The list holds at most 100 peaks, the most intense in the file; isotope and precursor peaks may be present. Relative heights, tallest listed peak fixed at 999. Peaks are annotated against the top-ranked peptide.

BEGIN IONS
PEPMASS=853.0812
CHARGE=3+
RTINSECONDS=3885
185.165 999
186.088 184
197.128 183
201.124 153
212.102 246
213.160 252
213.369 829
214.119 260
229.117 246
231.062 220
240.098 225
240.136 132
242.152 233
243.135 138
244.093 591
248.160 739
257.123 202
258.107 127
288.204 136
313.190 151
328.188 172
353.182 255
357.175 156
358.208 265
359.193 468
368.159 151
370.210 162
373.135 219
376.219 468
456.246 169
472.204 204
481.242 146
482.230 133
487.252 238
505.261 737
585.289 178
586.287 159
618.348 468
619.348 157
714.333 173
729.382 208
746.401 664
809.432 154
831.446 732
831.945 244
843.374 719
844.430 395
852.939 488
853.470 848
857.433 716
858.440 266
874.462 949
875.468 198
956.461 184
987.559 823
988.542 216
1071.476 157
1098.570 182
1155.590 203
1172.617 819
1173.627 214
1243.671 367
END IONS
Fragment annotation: 185.165 -> a2+ | 186.088 -> internal GQ | 201.124 -> internal ID-CO | 213.160 -> b2+ | 229.117 -> internal ID | 231.062 -> internal DD | 240.098 -> internal QE-H2O | 242.152 -> internal QI | 243.135 -> internal EL | 244.093 -> internal DQ | 248.160 -> y2+ | 257.123 -> internal QQ | 258.107 -> internal QE | 328.188 -> b3+ | 357.175 -> internal IDQ | 358.208 -> y3-H2O+ | 359.193 -> y3-NH3+ | 370.210 -> internal QIQ | 373.135 -> internal DQE | 376.219 -> y3+ | 456.246 -> b4+ | 472.204 -> internal LDDQ | 487.252 -> y4-H2O+ | 505.261 -> y4+ | 585.289 -> b5+ | 618.348 -> y5+ | 619.348 -> y5+ M+1 | 714.333 -> b6+ | 729.382 -> y6-NH3+ | 746.401 -> y6+ | 843.374 -> b7+ | 857.433 -> y7-NH3+ | 858.440 -> y7-NH3+ M+1 | 874.462 -> y7+ | 875.468 -> y7+ M+1 | 956.461 -> b8+ | 987.559 -> y8+ | 1071.476 -> b9+ | 1098.570 -> y9-NH3+ | 1155.590 -> y10-NH3+ | 1172.617 -> y10+ | 1173.627 -> y10+ M+1 | 1243.671 -> y11+
Assignment: VIDQEEELDDQAGQIQQLEQTK
Match probability: 99%
Modifications: none
Calculated mass: 2556.2191 Da
Share of listed intensity explained: 72%
Cleavages seen: 17 of 21
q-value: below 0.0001
Order not shown by the fragments: V1-I2, D10-Q11, G13-Q14, T21-K22

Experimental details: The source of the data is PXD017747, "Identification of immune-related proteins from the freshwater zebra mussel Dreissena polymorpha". Taxonomy: Dreissena polymorpha. Protease used: trypsin. Acquisition was done on Q Exactive HF.